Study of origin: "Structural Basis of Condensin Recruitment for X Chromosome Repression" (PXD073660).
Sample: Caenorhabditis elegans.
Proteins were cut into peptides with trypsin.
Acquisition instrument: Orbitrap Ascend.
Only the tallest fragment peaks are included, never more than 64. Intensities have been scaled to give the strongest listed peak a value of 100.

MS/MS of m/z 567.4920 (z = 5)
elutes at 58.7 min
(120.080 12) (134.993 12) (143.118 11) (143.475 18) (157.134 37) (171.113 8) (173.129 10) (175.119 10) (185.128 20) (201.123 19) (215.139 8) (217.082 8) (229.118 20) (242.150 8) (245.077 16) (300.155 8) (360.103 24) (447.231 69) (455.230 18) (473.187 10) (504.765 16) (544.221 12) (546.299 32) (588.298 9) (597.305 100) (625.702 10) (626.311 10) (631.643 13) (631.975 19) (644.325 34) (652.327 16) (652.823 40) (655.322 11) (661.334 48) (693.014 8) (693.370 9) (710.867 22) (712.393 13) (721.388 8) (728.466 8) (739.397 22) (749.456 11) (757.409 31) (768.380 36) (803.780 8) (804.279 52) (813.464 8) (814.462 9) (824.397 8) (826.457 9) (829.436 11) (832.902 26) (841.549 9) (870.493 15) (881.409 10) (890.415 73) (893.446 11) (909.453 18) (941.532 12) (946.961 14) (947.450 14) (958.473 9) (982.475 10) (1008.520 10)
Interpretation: AGLSSIDLLALDEDVQGQVSESHK(+57.02)HK
How sure: long shot, 25%
Also possible: AGLSSIDLLALDEDVQGQVSESH(+57.02)KHK, long shot, 25%; AGLSSIDLLALDEDVQGQVSESHKH(+57.02)K, long shot, 20%; something unlisted, long shot, 30%
Interpreted peaks for the leading candidate: y10++ (597.305), y15++ (890.415), y11++ (661.334), y11-NH3++ (652.823), internal LA-CO (157.134), y13++ (768.380), b7+ (644.325), b8+ (757.409), y14++ (832.902), internal DED (360.103), y12++ (710.867), b8-H2O+ (739.397), internal LA (185.128), internal ID (229.118), internal LS (201.123), y16+++ isotope (631.975), y7++ (455.230), y7+ (909.453), y8++ (504.765), internal DE (245.077), y11-H2O++ (652.327), b9+ (870.493), y16++ (946.961), y16+++ (631.643), b10+ (941.532), y17+++ (655.322), internal GL-CO (143.118), internal LDED (473.187), y15-H2O++ (881.409), b7-H2O+ (626.311), internal LS-CO (173.129), y8+ (1008.520), y17++ (982.475), y10-H2O++ (588.298), internal SE (217.082), internal GL (171.113), y18+++ (693.014), b3+ (242.150), internal ALD (300.155), y14-NH3++ (824.397)